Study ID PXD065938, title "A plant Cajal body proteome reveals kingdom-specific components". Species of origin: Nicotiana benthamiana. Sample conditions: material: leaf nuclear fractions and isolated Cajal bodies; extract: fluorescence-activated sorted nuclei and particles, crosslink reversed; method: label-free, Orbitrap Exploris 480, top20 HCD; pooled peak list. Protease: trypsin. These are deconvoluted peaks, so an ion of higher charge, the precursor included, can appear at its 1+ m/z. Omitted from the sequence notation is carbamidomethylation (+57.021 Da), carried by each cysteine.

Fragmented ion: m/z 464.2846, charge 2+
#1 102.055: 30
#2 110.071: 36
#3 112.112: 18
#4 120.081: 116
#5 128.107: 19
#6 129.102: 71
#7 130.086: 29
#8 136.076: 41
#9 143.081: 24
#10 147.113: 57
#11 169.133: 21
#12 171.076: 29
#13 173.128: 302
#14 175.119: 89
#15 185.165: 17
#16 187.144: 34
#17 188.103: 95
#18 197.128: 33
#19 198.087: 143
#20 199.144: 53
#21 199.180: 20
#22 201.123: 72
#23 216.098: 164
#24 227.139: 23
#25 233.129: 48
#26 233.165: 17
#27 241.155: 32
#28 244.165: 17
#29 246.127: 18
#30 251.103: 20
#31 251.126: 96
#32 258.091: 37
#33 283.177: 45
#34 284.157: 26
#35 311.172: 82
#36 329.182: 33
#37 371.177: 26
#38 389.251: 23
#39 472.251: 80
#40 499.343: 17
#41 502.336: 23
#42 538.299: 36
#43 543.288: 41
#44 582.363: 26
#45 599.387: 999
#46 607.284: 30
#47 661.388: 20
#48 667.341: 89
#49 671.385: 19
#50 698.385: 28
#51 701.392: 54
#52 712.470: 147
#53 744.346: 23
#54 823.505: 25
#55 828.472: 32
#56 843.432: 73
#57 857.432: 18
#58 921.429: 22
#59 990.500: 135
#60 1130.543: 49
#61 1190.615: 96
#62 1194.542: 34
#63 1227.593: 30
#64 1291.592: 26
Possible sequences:
- NTIPLTLR (prob. 99%)
Mods: none; Molecular formula: C41H74N12O12; Theoretical neutral mass: 926.5549 Da; Intensity explained: 43%; Observed mass: 926.555 Da; Order not fixed by the main ion series: N1-T2, T6-L7
Marked peaks: 175.12 y1, 188.10 a2, 198.09 b2-18, 216.10 b2, 311.17 b3-18, 329.18 b3, 389.25 y3, 502.34 y4, 582.36 y5-17, 599.39 y5, 712.47 y6